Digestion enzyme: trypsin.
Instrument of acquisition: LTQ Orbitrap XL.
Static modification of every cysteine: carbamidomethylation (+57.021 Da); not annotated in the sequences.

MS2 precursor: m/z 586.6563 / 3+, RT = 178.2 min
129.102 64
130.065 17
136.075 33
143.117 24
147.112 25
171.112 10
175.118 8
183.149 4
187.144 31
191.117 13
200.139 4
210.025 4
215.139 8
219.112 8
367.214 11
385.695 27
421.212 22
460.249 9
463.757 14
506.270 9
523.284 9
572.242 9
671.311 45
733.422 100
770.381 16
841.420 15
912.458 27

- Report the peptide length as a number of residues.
  It contains 17 residues.

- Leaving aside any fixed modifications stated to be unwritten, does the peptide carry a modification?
  No reportable modification.

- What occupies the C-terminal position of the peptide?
  That is lysine (K).

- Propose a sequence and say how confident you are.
  HGTEFVVAAIPLGGYVK [0.99]

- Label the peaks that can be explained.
  147.112 [y1], 523.284 [y5], 733.422 [y7], 367.214 [y7(2+)], 572.242 [b5], 671.311 [b6], 770.381 [b7], 385.695 [b7(2+)], 841.420 [b8], 421.212 [b8(2+)], 912.458 [b9], 129.102 [y1-H2O], 143.117 [internal-VA-CO], 171.112 [internal-VA], 136.075 [immonium Y]

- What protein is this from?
  Zinc metalloprotease (rseP, Q88MH3), residues 56 to 72.

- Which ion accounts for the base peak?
  That peak, m/z 733.422, is y7: the last 7 residues (PLGGYVK), charge 1+.